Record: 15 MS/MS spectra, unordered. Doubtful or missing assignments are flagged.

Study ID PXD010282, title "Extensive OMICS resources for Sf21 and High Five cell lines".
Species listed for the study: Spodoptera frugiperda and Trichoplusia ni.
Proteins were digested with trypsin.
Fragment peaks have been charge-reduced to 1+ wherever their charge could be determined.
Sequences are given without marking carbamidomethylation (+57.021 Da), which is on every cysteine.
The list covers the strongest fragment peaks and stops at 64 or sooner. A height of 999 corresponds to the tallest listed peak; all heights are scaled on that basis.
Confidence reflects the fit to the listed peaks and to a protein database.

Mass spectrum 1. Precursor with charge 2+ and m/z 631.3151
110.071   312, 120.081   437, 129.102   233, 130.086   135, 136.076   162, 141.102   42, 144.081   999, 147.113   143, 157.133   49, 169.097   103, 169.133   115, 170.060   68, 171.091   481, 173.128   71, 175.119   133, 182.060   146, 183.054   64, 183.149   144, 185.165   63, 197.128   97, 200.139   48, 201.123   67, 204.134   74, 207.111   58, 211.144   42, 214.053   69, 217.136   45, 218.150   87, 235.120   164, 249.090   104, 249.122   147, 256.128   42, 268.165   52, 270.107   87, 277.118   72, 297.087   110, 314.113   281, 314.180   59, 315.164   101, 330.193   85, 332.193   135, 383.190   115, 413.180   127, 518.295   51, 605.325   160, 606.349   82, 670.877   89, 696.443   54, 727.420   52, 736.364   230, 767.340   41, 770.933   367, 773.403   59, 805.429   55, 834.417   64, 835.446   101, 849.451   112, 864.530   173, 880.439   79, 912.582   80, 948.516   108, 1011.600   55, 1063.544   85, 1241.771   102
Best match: unassigned

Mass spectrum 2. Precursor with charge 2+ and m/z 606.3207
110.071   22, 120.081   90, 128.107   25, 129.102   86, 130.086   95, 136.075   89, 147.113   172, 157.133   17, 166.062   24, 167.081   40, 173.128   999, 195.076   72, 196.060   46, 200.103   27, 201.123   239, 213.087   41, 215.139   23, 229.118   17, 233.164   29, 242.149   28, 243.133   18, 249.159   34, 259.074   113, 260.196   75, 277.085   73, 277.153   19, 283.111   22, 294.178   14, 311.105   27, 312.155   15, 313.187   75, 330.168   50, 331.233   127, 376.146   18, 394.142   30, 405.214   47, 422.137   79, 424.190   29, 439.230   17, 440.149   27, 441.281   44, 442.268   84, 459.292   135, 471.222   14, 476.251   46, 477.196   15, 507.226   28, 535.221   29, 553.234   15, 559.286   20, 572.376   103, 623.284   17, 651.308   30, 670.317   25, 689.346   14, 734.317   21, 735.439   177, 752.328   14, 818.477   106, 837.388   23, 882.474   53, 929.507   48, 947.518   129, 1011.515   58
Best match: SLEM[+15.9949]YIQALK (99%)
Formula: C54H90N12O17S; Explained intensity: 82%; Bond coverage: 8 of 9
Marked peaks: 129.102: y_1-H2O | 130.086: y_1-NH3 | 136.075: immonium Y | 147.113: y_1 | 173.128: a_2 | 200.103: internal QA | 201.123: b_2 | 215.139: internal LE-CO | 242.149: internal IQ | 243.133: internal LE | 249.159: internal YI-CO | 259.074: internal EM[+15.9949]-H2O | 260.196: y_2 | 277.085: internal EM[+15.9949] | 277.153: internal YI | 283.111: internal M[+15.9949]Y-CO | 311.105: internal M[+15.9949]Y | 312.155: b_3-H2O | 313.187: internal IQA | 330.168: b_3 | 331.233: y_3 | 405.214: internal YIQ | 422.137: internal EM[+15.9949]Y-H2O | 424.190: internal M[+15.9949]YI | 440.149: internal EM[+15.9949]Y | 441.281: y_4-H2O | 442.268: y_4-NH3 | 459.292: y_4 | 476.251: internal YIQA | 477.196: b_4 | 553.234: internal LEM[+15.9949]Y | 572.376: y_5 | 689.346: b_6-CH4SO | 735.439: y_6 | 818.477: y_7-CH4SO | 882.474: y_7 | 947.518: y_8-CH4SO | 1011.515: y_8

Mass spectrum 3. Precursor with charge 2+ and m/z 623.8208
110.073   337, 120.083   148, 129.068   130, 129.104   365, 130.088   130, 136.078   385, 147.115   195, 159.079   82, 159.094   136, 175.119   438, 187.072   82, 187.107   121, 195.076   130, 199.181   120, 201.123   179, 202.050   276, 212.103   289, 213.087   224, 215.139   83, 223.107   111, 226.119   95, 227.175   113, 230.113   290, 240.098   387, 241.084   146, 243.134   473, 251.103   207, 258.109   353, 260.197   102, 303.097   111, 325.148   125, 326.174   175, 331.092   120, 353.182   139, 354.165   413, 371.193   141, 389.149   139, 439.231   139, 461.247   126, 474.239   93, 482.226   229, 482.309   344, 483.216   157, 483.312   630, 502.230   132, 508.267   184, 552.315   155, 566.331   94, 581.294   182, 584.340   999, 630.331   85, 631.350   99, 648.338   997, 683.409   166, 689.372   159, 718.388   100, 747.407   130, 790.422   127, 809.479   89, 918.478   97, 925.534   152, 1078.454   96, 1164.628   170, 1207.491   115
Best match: QELEVPGSM[+15.9949]LK (99%)
Formula: C53H91N13O19S; Explained intensity: 41%; Bond coverage: 6 of 10
Marked peaks: 130.088: y_1-NH3 | 147.115: y_1 | 230.113: a_2 | 240.098: b_2-H2O | 241.084: b_2-NH3 | 258.109: b_2 | 260.197: y_2 | 353.182: b_3-H2O | 354.165: b_3-NH3 | 371.193: b_3 | 389.149: internal PGSM[+15.9949] | 482.226: b_4-H2O | 502.230: internal PGSM[+15.9949]L | 581.294: b_5-H2O | 584.340: y_6-CH4SO | 630.331: y_6-H2O | 648.338: y_6 | 683.409: y_7-CH4SO | 747.407: y_7 | 925.534: y_9-CH4SO

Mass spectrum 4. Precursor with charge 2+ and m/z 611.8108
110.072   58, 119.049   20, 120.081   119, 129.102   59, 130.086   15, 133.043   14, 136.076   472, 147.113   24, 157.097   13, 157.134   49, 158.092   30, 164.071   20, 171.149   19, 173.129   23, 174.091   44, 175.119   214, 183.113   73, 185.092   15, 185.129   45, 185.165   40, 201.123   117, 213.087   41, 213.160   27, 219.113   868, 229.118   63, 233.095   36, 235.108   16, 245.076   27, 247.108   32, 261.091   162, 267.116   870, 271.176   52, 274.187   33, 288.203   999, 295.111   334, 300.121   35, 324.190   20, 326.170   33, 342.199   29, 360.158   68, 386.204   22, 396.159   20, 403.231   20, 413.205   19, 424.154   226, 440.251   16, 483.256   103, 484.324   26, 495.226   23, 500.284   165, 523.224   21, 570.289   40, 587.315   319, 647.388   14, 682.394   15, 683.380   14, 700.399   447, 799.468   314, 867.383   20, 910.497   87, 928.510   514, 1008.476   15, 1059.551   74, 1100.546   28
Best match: YMEVLSPDLR (99%)
Formula: C54H87N13O17S; Explained intensity: 79%; Bond coverage: 9 of 9
Marked peaks: 136.076: immonium Y | 157.097: internal SP-CO | 158.092: y_1-NH3 | 173.129: internal LS-CO | 175.119: y_1 | 183.113: internal LS-H2O | 185.092: internal SP | 185.165: internal VL-CO | 201.123: internal LS | 213.087: internal PD | 213.160: internal VL | 229.118: internal EV | 233.095: internal ME-CO | 261.091: internal ME | 267.116: a_2 | 271.176: y_2-NH3 | 288.203: y_2 | 295.111: b_2 | 300.121: internal SPD | 326.170: internal PDL | 360.158: internal MEV | 386.204: y_3-NH3 | 396.159: a_3 | 403.231: y_3 | 413.205: internal LSPD | 424.154: b_3 | 483.256: y_4-NH3 | 495.226: a_4 | 500.284: y_4 | 523.224: b_4 | 570.289: y_5-NH3 | 587.315: y_5 | 682.394: y_6-H2O | 700.399: y_6 | 799.468: y_7 | 910.497: y_8-H2O | 928.510: y_8 | 1059.551: y_9

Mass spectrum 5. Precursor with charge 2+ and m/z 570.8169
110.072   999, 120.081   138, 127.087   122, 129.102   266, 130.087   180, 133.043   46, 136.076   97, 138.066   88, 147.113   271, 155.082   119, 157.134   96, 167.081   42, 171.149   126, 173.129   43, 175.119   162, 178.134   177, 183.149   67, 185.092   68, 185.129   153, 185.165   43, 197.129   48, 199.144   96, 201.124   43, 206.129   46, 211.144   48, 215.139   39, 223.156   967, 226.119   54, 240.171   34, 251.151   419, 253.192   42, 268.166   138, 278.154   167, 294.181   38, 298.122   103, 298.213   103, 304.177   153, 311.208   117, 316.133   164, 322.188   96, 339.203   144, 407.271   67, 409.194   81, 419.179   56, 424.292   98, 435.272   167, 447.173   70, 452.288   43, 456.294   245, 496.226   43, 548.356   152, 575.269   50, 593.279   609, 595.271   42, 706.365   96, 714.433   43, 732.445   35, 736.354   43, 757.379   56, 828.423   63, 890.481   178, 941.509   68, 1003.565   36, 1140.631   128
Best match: HIAIIPSMMK (99%)
Formula: C51H89N13O12S2; Explained intensity: 69%; Bond coverage: 9 of 9
Marked peaks: 110.072: immonium H | 129.102: y_1-H2O | 130.087: y_1-NH3 | 147.113: y_1 | 157.134: internal IA-CO | 167.081: internal PS-H2O | 183.149: internal IP-CO | 185.092: internal PS | 185.129: internal IA | 211.144: internal IP | 223.156: a_2 | 251.151: b_2 | 278.154: y_2 | 298.122: internal PSM-H2O | 298.213: internal IAI | 304.177: b_3-H2O | 316.133: internal PSM | 322.188: b_3 | 409.194: y_3 | 435.272: b_4 | 447.173: internal PSMM | 496.226: y_4 | 548.356: b_5 | 575.269: y_5-H2O | 593.279: y_5 | 706.365: y_6 | 714.433: b_7-H2O | 732.445: b_7 | 890.481: y_8 | 1003.565: y_9 | 1140.631: precursor

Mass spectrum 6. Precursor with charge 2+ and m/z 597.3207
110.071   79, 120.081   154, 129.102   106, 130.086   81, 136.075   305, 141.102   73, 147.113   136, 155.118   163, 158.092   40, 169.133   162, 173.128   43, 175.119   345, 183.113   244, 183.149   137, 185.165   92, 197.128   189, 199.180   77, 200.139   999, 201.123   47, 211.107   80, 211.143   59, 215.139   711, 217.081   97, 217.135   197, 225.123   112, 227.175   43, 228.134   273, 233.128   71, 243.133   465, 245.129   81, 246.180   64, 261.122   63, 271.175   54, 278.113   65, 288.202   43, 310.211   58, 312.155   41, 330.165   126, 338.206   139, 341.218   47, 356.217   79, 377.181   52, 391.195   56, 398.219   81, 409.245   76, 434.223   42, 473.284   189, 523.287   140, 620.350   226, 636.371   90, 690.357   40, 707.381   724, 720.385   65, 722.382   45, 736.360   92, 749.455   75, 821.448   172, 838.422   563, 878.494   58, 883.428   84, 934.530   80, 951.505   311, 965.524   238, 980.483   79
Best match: ELLMSFGQLR (99%)
Formula: C53H88N14O15S; Explained intensity: 46%; Bond coverage: 7 of 9
Marked peaks: 120.081: immonium F | 158.092: y_1-NH3 | 175.119: y_1 | 199.180: internal LL-CO | 215.139: a_2 | 217.135: internal LM-CO | 225.123: b_2-H2O | 227.175: internal LL | 243.133: b_2 | 245.129: internal LM | 271.175: y_2-NH3 | 288.202: y_2 | 338.206: b_3-H2O | 356.217: b_3 | 473.284: y_4 | 620.350: y_5 | 690.357: y_6-NH3 | 707.381: y_6 | 838.422: y_7 | 951.505: y_8

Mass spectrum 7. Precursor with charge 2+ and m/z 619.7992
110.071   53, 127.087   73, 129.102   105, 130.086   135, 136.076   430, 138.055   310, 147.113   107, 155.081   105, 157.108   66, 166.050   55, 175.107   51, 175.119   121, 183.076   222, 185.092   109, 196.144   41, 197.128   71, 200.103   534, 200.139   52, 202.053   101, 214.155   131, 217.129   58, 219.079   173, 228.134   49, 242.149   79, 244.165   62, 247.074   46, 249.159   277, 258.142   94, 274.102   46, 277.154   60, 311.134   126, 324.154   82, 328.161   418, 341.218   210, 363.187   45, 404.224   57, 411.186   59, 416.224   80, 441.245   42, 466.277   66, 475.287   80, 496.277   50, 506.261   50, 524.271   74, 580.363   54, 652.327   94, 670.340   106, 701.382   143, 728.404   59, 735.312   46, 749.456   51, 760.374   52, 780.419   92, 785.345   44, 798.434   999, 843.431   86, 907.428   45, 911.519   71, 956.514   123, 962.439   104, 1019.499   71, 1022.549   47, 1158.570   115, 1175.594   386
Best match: AM[+15.9949]LDQLM[+15.9949]GTAR (90%)
Formula: C49H87N15O18S2; Explained intensity: 10%; Bond coverage: 4 of 10
Marked peaks: 155.081: b_2-CH4SO | 157.108: y_1-H2O | 175.119: y_1 | 219.079: b_2 | 404.224: y_4 | 728.404: y_7-CH4SO | 843.431: y_8-CH4SO | 907.428: y_8 | 956.514: y_9-CH4SO

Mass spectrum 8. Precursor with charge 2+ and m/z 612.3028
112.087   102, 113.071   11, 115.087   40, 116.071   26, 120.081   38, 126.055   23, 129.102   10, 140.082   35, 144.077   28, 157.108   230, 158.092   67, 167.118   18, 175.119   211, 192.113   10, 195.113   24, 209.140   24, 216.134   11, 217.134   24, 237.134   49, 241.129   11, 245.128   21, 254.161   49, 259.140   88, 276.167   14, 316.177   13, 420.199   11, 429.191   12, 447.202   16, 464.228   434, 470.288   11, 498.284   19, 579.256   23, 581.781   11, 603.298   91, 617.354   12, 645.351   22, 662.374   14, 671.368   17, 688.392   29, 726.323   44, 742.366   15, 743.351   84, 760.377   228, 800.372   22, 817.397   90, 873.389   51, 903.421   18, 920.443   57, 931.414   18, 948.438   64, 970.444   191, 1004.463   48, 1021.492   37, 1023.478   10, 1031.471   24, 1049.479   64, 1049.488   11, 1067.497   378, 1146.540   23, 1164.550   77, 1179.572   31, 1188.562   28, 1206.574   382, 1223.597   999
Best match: RPPFFDGMTR (99%)
Formula: C55H82N16O14S; Explained intensity: 79%; Bond coverage: 9 of 9
Marked peaks: 112.087: immonium R-NH3 | 120.081: immonium F | 157.108: y_1-H2O | 158.092: y_1-NH3 | 167.118: internal PP-CO | 175.119: y_1 | 195.113: internal PP | 217.134: internal PF-CO | 237.134: b_2-NH3 | 245.128: internal PF | 254.161: b_2 | 259.140: y_2-NH3 | 276.167: y_2 | 447.202: y_4-NH3 | 464.228: y_4 | 470.288: a_4 | 498.284: b_4 | 579.256: y_5 | 603.298: precursor-H2O^2+ | 617.354: a_5 | 645.351: b_5 | 726.323: y_6 | 742.366: b_6-H2O | 743.351: b_6-NH3 | 760.377: b_6 | 800.372: b_7-NH3 | 817.397: b_7 | 873.389: y_7 | 920.443: a_8 | 931.414: b_8-NH3 | 948.438: b_8 | 970.444: y_8 | 1021.492: a_9 | 1031.471: b_9-H2O | 1049.488: b_9 | 1067.497: y_9 | 1223.597: precursor

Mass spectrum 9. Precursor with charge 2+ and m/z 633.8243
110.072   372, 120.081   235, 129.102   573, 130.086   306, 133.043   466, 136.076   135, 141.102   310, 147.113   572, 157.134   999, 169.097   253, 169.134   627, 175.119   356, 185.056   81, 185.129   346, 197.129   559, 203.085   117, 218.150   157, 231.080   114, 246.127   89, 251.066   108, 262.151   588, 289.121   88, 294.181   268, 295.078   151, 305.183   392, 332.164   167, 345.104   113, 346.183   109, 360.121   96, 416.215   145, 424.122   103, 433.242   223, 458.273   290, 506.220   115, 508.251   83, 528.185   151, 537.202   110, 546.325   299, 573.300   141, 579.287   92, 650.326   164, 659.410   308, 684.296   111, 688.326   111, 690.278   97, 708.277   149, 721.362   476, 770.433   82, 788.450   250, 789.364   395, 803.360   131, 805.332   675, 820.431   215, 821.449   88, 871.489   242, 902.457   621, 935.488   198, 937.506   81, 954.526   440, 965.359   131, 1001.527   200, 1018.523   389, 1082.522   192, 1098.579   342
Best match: AIM[+15.9949]M[+15.9949]ELLQSAK (99%)
Formula: C53H95N13O18S2; Explained intensity: 36%; Bond coverage: 9 of 10
Marked peaks: 129.102: y_1-H2O | 130.086: y_1-NH3 | 147.113: y_1 | 157.134: a_2 | 185.129: b_2 | 218.150: y_2 | 305.183: y_3 | 332.164: b_3 | 416.215: y_4-NH3 | 424.122: internal M[+15.9949]M[+15.9949]E | 433.242: y_4 | 537.202: internal IM[+15.9949]M[+15.9949]E | 546.325: y_5 | 659.410: y_6 | 788.450: y_7 | 871.489: y_8-CH4SO | 935.488: y_8 | 1018.523: y_9-CH4SO | 1082.522: y_9

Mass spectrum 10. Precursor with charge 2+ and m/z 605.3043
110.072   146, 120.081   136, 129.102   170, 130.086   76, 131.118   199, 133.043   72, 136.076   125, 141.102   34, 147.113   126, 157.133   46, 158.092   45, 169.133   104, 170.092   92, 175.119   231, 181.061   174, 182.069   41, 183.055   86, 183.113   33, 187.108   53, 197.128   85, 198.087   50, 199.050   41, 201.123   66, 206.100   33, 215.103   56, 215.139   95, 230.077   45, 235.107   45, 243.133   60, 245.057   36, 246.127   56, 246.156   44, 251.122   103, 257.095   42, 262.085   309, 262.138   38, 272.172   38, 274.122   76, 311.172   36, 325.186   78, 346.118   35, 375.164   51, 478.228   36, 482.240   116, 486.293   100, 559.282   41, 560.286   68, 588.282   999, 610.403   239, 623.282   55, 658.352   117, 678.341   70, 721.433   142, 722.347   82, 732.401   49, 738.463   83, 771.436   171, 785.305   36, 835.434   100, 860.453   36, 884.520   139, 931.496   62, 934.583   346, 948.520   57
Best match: NM[+15.9949]ILVM[+15.9949]DSVR (99%)
Formula: C49H88N14O17S2; Explained intensity: 23%; Bond coverage: 5 of 9
Marked peaks: 158.092: y_1-NH3 | 175.119: y_1 | 198.087: b_2-CH4SO | 245.057: b_2-NH3 | 262.085: b_2 | 311.172: b_3-CH4SO | 559.282: y_5-CH4SO | 623.282: y_5 | 658.352: y_6-CH4SO | 722.347: y_6 | 771.436: y_7-CH4SO | 835.434: y_7 | 884.520: y_8-CH4SO | 931.496: y_8-NH3 | 948.520: y_8

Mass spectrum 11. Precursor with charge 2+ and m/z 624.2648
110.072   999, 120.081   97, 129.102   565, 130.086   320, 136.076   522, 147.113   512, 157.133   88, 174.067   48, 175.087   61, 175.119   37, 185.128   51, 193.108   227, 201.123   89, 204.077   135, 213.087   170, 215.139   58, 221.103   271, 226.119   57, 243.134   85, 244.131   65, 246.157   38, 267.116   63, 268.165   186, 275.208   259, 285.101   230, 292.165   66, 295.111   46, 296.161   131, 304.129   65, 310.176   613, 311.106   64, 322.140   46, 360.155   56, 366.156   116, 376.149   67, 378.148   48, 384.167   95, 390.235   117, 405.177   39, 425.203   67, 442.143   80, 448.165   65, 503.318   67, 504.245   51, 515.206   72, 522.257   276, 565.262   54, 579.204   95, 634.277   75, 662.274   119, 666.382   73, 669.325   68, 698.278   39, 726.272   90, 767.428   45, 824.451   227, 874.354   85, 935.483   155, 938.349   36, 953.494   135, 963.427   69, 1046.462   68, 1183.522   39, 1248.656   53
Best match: HM[+15.9949]YMFPDYK (99%)
Formula: C58H78N12O15S2; Explained intensity: 67%; Bond coverage: 7 of 8
Marked peaks: 110.072: immonium H | 120.081: immonium F | 129.102: y_1-H2O | 130.086: y_1-NH3 | 136.076: immonium Y | 147.113: y_1 | 213.087: internal PD | 221.103: b_2-CH4SO | 267.116: internal YM-CO | 285.101: b_2 | 292.165: y_2-H2O | 295.111: internal YM | 310.176: y_2 | 311.106: internal M[+15.9949]Y | 360.155: internal FPD | 376.149: internal PDY | 384.167: b_3-CH4SO | 425.203: y_3 | 442.143: internal M[+15.9949]YM | 448.165: b_3 | 504.245: y_4-H2O | 515.206: b_4-CH4SO | 522.257: y_4 | 579.204: b_4 | 662.274: b_5-CH4SO | 669.325: y_5 | 698.278: a_5 | 726.272: b_5 | 874.354: b_7-CH4SO | 938.349: b_7 | 963.427: y_7 | 1046.462: y_8-CH4SO

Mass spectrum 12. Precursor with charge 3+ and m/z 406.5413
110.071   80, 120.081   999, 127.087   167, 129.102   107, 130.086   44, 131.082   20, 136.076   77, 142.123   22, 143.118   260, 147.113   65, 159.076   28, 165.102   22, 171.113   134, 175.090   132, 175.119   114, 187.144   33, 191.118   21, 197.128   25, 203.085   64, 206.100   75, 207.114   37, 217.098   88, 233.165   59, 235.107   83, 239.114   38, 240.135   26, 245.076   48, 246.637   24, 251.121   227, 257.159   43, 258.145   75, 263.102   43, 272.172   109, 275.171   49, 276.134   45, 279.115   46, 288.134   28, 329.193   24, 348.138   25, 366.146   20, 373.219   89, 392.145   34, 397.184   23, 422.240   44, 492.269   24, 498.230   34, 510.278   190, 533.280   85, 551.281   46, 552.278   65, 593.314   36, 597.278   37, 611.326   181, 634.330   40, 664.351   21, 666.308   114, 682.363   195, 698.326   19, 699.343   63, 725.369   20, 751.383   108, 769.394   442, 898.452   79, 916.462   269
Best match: VAMFSATHTPR (99%)
Formula: C53H84N16O15S; Explained intensity: 71%; Bond coverage: 9 of 10
Marked peaks: 110.071: immonium H | 120.081: immonium F | 131.082: internal SA-CO | 143.118: a_2 | 159.076: internal SA | 171.113: b_2 | 175.090: internal AM-CO | 175.119: y_1 | 203.085: internal AM | 207.114: internal FS-CO | 217.098: internal FS-H2O | 235.107: internal FS | 239.114: internal TH | 246.637: y_4-H2O^2+ | 251.121: internal MF-CO | 272.172: y_2 | 279.115: internal MF | 348.138: internal MFS-H2O | 366.146: internal MFS | 373.219: y_3 | 397.184: internal SATH | 492.269: y_4-H2O | 510.278: y_4 | 593.314: y_5-H2O | 611.326: y_5 | 664.351: y_6-H2O | 682.363: y_6 | 751.383: y_7-H2O | 769.394: y_7 | 898.452: y_8-H2O | 916.462: y_8

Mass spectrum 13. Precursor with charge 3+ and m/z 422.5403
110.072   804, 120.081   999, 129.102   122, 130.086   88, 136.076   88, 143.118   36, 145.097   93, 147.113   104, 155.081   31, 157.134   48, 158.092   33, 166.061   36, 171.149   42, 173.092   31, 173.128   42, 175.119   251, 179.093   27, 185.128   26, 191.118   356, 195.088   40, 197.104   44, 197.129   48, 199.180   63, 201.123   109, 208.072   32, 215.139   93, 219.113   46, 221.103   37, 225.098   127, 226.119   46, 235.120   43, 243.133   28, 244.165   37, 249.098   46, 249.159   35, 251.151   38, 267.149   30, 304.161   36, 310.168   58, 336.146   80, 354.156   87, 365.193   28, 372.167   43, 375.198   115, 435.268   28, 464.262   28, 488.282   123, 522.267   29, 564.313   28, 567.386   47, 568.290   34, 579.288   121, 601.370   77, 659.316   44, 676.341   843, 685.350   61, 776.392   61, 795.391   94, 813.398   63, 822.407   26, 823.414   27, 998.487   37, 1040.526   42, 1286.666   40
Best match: AFFSHPGAFER (99%)
Formula: C60H80N16O15; Explained intensity: 64%; Bond coverage: 8 of 10
Marked peaks: 110.072: immonium H | 120.081: immonium F | 155.081: internal PG | 158.092: y_1-NH3 | 175.119: y_1 | 191.118: a_2 | 197.104: internal SH-CO | 219.113: b_2 | 225.098: internal SH | 226.119: y_3^2+ | 235.120: internal HP | 304.161: y_2 | 354.156: internal FSH-H2O | 372.167: internal FSH | 522.267: y_4 | 579.288: y_5 | 659.316: y_6-NH3 | 676.341: y_6 | 795.391: y_7-H2O | 813.398: y_7

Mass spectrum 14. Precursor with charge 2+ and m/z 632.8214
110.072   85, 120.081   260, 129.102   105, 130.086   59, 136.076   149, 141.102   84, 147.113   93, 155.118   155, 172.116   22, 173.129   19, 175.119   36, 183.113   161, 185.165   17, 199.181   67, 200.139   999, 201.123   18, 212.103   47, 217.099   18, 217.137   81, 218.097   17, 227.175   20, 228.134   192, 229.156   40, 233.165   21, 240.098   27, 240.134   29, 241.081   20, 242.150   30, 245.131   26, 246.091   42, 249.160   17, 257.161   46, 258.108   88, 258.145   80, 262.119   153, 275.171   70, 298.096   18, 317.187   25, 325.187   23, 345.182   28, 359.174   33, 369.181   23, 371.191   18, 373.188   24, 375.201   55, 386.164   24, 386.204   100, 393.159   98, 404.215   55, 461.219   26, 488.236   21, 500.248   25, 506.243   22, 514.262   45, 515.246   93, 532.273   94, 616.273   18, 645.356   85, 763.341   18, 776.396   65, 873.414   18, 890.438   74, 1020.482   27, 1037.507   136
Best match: NIFNMIQEQK (99%)
Formula: C55H89N15O17S; Explained intensity: 73%; Bond coverage: 8 of 9
Marked peaks: 120.081: immonium F | 129.102: y_1-H2O | 130.086: y_1-NH3 | 147.113: y_1 | 200.139: a_2 | 217.137: internal MI-CO | 218.097: internal NM-CO | 228.134: b_2 | 240.098: internal QE-H2O | 242.150: internal IQ | 245.131: internal MI | 246.091: internal NM | 257.161: y_2-H2O | 258.108: internal QE | 258.145: y_2-NH3 | 262.119: internal FN | 275.171: y_2 | 359.174: internal NMI | 371.191: internal IQE | 373.188: internal MIQ | 375.201: b_3 | 386.164: internal QEQ | 386.204: y_3-H2O | 393.159: internal FNM | 404.215: y_3 | 506.243: internal IFNM | 514.262: y_4-H2O | 515.246: y_4-NH3 | 532.273: y_4 | 645.356: y_5 | 776.396: y_6 | 873.414: y_7-NH3 | 890.438: y_7 | 1020.482: y_8-NH3 | 1037.507: y_8

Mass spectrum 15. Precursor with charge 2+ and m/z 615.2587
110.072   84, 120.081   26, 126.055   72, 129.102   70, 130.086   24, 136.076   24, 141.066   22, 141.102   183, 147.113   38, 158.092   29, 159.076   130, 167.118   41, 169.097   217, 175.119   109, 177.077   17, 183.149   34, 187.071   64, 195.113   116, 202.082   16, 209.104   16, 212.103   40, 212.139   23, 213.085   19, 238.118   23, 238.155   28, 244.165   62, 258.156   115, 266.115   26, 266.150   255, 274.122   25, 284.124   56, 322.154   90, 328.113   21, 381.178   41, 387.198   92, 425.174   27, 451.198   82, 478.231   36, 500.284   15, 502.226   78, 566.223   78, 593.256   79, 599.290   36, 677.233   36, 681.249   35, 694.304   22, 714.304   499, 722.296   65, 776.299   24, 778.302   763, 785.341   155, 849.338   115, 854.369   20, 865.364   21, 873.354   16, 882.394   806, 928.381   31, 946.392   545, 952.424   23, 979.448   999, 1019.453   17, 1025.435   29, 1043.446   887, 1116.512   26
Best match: DAPPAPDDEM[+15.9949]R (99%)
Formula: C49H76N14O21S; Explained intensity: 88%; Bond coverage: 9 of 10
Marked peaks: 141.102: internal AP-CO | 158.092: y_1-NH3 | 159.076: a_2 | 167.118: internal PP-CO | 169.097: internal AP | 175.119: y_1 | 187.071: b_2 | 195.113: internal PP | 213.085: internal PD | 258.156: y_2-CH4SO | 266.115: b_3-H2O | 266.150: internal APP | 284.124: b_3 | 322.154: y_2 | 328.113: internal PDD | 381.178: b_4 | 387.198: y_3-CH4SO | 425.174: y_7^2+ | 451.198: y_3 | 478.231: internal PPAPD | 502.226: y_4-CH4SO | 566.223: y_4 | 593.256: internal PPAPDD | 681.249: y_5 | 714.304: y_6-CH4SO | 778.302: y_6 | 785.341: y_7-CH4SO | 849.338: y_7 | 882.394: y_8-CH4SO | 928.381: y_8-H2O | 946.392: y_8 | 979.448: y_9-CH4SO | 1025.435: y_9-H2O | 1043.446: y_9